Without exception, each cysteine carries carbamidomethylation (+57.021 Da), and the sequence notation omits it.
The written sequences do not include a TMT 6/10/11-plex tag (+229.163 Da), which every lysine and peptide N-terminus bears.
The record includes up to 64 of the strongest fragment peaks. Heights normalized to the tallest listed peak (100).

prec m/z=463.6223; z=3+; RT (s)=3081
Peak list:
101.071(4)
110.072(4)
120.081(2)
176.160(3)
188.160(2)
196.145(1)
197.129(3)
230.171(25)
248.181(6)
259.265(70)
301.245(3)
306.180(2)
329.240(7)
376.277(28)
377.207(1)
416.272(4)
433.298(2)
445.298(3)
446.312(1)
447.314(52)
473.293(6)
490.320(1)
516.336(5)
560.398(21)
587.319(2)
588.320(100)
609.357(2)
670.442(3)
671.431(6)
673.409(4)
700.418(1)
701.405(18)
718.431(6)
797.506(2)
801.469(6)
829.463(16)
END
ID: VSGDLQIAK
Confidence: confident, 99%
Other possibilities: none
Chemical formula: C56[13C]8H111N13[15N]2O18; Calculated mass: 1387.8441 Da; Mass error: +0.7 ppm; Matched intensity: 72%; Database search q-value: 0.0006; Measured neutral mass: 1387.845 Da; Residues whose order the peaks leave open: none
Interpreted peaks: 101.071: imm Q, 230.171: intact tag, 301.245: a1, 329.240: b1, 376.277: y1, 416.272: b2, 445.298: a3, 447.314: y2, 473.293: b3, 560.398: y3, 588.320: b4, 670.442: y4-18, 671.431: y4-17, 673.409: a5, 701.405: b5, 801.469: a6, 829.463: b6

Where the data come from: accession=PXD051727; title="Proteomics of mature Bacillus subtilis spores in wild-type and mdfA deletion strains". Origin (species): Bacillus subtilis PY79. Sample conditions: strain: PY79; material: mature spores; extract: high pH reversed-phase peptide fraction; fraction: 5. The peptides come from proteins digested with trypsin. Which instrument? Orbitrap Fusion.